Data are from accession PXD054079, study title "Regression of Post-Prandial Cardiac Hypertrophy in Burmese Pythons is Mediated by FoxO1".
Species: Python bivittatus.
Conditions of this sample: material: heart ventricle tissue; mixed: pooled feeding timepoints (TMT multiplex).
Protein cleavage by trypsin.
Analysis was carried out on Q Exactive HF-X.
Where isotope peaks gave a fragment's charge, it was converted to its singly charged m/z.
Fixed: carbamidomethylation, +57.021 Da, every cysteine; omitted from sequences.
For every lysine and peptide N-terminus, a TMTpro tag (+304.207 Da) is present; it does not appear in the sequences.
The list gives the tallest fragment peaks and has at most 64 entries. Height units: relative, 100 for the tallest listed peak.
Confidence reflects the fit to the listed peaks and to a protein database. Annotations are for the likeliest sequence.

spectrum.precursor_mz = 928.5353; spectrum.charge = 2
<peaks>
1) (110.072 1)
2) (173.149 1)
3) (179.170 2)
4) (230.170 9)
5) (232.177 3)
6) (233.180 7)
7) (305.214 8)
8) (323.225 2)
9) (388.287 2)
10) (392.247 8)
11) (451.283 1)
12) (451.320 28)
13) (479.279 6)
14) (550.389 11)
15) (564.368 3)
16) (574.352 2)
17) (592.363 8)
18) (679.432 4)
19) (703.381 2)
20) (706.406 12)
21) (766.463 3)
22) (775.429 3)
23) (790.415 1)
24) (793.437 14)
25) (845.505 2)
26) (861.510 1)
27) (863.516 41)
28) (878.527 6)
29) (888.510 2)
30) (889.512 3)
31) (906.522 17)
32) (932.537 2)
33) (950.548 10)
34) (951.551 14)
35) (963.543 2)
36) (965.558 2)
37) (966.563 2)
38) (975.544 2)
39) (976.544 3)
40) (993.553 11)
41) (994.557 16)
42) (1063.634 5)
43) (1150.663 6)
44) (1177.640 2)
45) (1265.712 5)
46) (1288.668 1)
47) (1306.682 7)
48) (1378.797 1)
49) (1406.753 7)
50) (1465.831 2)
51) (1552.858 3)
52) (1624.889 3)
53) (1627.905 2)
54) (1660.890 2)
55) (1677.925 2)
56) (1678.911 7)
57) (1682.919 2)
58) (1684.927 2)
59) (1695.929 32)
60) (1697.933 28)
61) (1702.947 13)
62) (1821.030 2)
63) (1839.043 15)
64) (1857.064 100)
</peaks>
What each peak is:
ion	m/z
y(1)	451.320
y(2)	550.389
y(3)	679.432
y(4)	766.463
y(5)	863.516
y(6)	950.548
y(7)	1063.634
y(8)	1150.663
b(1)	392.247
b(2)	479.279
b(3)	592.363
b(4)	706.406
b(5)	793.437
b(6)	906.522
b(7)	993.553
b(9)	1177.640
b(10)	1306.682
y(5)-18	845.505
y(6)-18	932.537
b(3)-18	574.352
b(5)-18	775.429
b(6)-18	888.510
b(7)-18	975.544
b(10)-18	1288.668
a(2)	451.283
a(3)	564.368
a(6)	878.527
a(7)	965.558
intact tag	305.214
a(7) isotope	966.563
Sequence: SSLNSLSPSEVK - high, 99%
Formula: C68[13C]14H140N16[15N]4O27
Monoisotopic mass: 1855.0548 Da
Precursor error: +0.7 ppm
Bond coverage: 11 of 11
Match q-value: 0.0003
Protein match: Phosphodiesterase (PDE1C, A0A9F5IVZ2)
Protein positions: 355-366
Taxon: Python bivittatus
Observed mass: 1855.056 Da